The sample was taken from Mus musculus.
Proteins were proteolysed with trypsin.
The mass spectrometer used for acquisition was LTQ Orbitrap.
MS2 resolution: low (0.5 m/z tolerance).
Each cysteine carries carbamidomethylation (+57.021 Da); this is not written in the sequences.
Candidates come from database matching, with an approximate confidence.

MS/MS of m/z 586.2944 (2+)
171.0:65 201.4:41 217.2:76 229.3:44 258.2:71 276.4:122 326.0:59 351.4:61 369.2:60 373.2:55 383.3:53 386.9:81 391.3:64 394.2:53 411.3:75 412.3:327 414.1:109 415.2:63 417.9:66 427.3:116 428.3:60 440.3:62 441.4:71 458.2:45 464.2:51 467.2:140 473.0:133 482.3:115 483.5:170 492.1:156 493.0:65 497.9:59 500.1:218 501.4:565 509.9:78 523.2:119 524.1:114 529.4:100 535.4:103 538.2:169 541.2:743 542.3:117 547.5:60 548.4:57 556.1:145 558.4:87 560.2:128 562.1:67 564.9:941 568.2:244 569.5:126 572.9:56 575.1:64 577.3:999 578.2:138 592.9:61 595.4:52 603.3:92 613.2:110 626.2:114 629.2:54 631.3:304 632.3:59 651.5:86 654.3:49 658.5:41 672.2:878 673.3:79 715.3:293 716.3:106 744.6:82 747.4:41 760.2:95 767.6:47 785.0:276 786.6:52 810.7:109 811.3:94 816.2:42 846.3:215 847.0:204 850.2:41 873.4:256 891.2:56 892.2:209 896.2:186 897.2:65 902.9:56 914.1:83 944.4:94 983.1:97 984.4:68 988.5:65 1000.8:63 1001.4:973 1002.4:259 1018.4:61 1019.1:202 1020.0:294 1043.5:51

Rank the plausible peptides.
AVSEIMEMQK(+6) - secure, 99%

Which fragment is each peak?
171.0 b2, 258.2 b3, 369.2 b4-H2O, 386.9 b4, 394.2 y3-H2O, 412.3 y3, 482.3 b5-H2O, 500.1 b5, 501.4 y8²⁺, 523.2 y4-H2O, 541.2 y4, 542.3 y4 iso1, 577.3 p-H2O²⁺, 613.2 b6-H2O, 631.3 b6, 632.3 b6 iso1, 654.3 y5-H2O, 672.2 y5, 673.3 y5 iso1, 760.2 b7, 873.4 b8-H2O, 891.2 b8, 984.4 y8-NH3, 1001.4 y8, 1002.4 y8 iso1

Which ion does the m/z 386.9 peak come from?
That peak, m/z 386.9, is b4: the first 4 residues (AVSE), charge 1+.

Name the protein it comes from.
Inhibitor of nuclear factor kappa-B kinase-interacting protein (Ikbip, Q9DBZ1), residues 311 to 320.

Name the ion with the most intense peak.
For m/z 577.3, the assignment is p-H2O²⁺: the whole peptide after loss of water.